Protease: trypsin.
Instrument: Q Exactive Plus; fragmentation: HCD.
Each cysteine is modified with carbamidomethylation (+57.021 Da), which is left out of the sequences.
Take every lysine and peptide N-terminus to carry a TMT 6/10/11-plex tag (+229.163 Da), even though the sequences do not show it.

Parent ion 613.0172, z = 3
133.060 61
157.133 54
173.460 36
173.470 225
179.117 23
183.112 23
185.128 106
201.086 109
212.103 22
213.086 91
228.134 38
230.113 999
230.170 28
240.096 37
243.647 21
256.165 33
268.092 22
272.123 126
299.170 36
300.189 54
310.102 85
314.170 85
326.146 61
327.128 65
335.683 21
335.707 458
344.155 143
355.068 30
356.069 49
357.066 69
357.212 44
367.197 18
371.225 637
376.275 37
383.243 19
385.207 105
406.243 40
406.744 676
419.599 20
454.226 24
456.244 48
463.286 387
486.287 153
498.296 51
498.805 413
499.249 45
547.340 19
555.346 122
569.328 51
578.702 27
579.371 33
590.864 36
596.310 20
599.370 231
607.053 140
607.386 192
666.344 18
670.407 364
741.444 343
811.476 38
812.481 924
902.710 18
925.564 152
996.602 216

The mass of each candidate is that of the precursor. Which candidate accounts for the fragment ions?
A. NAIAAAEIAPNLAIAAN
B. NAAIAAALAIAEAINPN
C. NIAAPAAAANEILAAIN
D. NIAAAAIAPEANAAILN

Answer: B
b and y ion matches: 4 for A, 10 for B, 2 for C and 5 for D.

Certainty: very high, 99%
What each peak is: 133.06 [y1], 230.11 [y2], 344.16 [y3], 486.29 [b3], 599.37 [b4], 670.41 [b5], 741.44 [b6], 812.48 [b7], 925.56 [b8], 996.60 [b9], 212.10 [y2-H2O], 213.09 [y2-NH3], 326.15 [y3-H2O], 327.13 [y3-NH3], 157.13 [int(AI-CO)], 185.13 [int(AI)], 201.09 [int(AE)], 228.13 [int(IN)], 256.17 [int(AAI)], 272.12 [int(AEA)], 299.17 [int(AIN)], 314.17 [int(IAE)], 385.21 [int(AIAE)], 230.17 [intact tag]